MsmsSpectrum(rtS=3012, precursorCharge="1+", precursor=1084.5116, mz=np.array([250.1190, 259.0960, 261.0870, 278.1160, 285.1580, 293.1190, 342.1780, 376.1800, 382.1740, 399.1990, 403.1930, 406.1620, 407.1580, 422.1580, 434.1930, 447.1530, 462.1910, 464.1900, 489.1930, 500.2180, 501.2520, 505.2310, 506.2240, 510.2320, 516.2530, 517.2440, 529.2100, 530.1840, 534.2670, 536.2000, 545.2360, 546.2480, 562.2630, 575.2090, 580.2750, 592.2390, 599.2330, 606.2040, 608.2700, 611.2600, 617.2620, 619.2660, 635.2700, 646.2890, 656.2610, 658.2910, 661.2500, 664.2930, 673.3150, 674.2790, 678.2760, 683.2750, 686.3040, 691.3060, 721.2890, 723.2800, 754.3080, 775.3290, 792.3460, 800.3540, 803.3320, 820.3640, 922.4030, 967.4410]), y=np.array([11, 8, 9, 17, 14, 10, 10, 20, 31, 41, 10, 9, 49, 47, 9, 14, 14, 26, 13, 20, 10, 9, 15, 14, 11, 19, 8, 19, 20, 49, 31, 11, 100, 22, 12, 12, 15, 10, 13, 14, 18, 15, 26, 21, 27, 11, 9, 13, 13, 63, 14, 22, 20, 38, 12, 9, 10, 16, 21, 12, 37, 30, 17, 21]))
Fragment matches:
b_3 285.1580
int(QVN) 342.1780
b_4-NH3 382.1740
b_4 399.1990
int(EEF) 406.1620
int(NYE) 407.1580
int(YEE) 422.1580
y_4-H2O 505.2310
int(VNYE) 506.2240
a_5 534.2670
int(NYEE) 536.2000
b_5-NH3 545.2360
b_5-NH3 M+1 546.2480
b_5 562.2630
b_6-NH3 674.2790
y_5 686.3040
b_6 691.3060
a_7 792.3460
y_6 800.3540
b_7-NH3 803.3320
b_7 820.3640
b_8 967.4410
Proposed sequence: GQVNYEEFV
How sure: almost certain
Chemical formula: C49H69N11O17; Monoisotopic mass: 1083.4873 Da; Precursor mass error: +15.7 ppm; Share of listed intensity explained: 53%; Cleavages seen: 6 of 8; Precursor neutral mass: 1083.504 Da; Stretches of unproven order: G1-V3

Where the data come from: The sample under study is from Homo sapiens. Recorded for this sample: material: pancreatic islets; clinical group: non-diabetic donor; treatment: none (untreated); extract: HLA class I-bound peptides (W6/32 immunoprecipitation). The spectra come from peptides that were not subjected to protease digestion. Measured on timsTOF SCP.